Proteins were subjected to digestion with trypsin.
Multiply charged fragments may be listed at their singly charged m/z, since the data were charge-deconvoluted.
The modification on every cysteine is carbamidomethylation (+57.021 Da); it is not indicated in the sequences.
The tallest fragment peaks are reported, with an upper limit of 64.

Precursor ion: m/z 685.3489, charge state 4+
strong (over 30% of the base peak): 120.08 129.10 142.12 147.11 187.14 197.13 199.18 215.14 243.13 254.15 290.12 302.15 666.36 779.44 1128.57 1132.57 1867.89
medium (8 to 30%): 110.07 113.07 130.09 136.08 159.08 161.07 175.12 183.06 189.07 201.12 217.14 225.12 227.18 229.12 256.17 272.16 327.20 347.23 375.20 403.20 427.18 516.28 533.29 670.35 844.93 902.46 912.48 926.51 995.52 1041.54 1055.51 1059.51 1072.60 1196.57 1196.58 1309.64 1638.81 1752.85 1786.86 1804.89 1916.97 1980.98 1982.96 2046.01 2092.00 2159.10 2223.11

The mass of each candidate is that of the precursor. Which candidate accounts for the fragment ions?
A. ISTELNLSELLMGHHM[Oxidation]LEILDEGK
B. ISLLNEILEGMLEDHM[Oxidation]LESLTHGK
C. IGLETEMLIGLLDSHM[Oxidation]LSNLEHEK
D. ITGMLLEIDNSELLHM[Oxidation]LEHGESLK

Option D, ITGMLLEIDNSELLHM[Oxidation]LEHGESLK. Matching the b and y ions to the spectrum gives 3 for A, 2 for B, 1 for C and 19 for D.

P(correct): 0.99
Peak identities: imm. H (110.07), y1-H2O (129.10), y1-NH3 (130.09), y1 (147.11), int TG (159.08), int GM-CO (161.07), a2 (187.14), int GM (189.07), b2-H2O (197.13), int LL-CO (199.18), int SL (201.12), b2 (215.14), int LE-H2O (225.12), int LL (227.18), int ID (229.12), int LE (243.13), b3-H2O (254.15), b3 (272.16), int TGM (290.12), int GML (302.15), y3 (347.23), a4 (375.20), b4 (403.20), b5 (516.28), y5 (533.29), y6 (670.35), y8 (912.48), y9-CH4SO (995.52), y18²⁺ (1055.51), y9 (1059.51), y10-CH4SO (1132.57), y10 (1196.57), b21²⁺ (1196.58), y11 (1309.64), y14 (1638.81), y15 (1752.85), y16 (1867.89), y17-CH4SO (1916.97), y17 (1980.98), y18-CH4SO (2046.01), y18-H2O (2092.00), y19-CH4SO (2159.10), y19 (2223.11)